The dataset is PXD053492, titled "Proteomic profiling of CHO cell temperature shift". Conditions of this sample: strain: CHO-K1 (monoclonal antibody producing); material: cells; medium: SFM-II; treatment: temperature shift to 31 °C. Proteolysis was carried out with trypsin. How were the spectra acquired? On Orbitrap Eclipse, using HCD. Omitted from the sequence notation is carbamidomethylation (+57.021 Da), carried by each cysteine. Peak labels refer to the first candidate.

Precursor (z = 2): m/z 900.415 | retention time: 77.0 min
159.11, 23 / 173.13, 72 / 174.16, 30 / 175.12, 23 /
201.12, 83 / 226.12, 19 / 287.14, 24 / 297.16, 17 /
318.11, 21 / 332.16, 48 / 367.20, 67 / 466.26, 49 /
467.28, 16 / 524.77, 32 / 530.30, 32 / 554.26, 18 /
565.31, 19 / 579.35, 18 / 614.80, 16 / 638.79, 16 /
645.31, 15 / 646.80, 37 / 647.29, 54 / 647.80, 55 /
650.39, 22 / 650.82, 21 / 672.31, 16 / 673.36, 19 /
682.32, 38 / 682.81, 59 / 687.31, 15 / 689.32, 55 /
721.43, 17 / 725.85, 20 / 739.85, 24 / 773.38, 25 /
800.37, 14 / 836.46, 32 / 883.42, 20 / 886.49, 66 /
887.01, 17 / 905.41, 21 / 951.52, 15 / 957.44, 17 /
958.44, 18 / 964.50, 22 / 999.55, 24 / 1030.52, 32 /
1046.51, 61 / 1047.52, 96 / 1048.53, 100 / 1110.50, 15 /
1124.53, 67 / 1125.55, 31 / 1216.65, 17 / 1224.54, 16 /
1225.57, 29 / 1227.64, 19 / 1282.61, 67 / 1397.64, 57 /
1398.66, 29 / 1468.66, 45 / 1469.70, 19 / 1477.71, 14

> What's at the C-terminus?
Lysine, K.

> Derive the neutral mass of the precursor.
Subtract 1.00728 from the m/z and multiply the result by 2: 1798.815 Da.

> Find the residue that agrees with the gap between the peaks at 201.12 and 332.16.
Peak-to-peak difference 131.04; matches methionine (M), residue mass 131.04.

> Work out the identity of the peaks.
173.13 -> a2, 201.12 -> b2, 318.11 -> internal MAD, 332.16 -> b3, 367.20 -> y3, 466.26 -> y4, 554.26 -> y10-17^2+, 579.35 -> y5, 650.39 -> y6, 721.43 -> y7, 725.85 -> y14-18^2+, 800.37 -> y15^2+, 836.46 -> y8, 964.50 -> y9, 1124.53 -> y10, 1225.57 -> y11, 1282.61 -> y12, 1397.64 -> y13, 1468.66 -> y14

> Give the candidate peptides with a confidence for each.
SLMADGTCQDAAIVGYK
Posterior probability: 99%
Alternative assignments: nothing close

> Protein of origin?
Profilin (Pfn1, A0A3L7GNI5), residues 10 to 26.

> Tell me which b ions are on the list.
b2 and b3.

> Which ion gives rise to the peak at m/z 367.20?
Peak m/z 367.20 -> y3: the last 3 residues (GYK), charge 1+.

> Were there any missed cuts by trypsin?
Missed cleavages: none.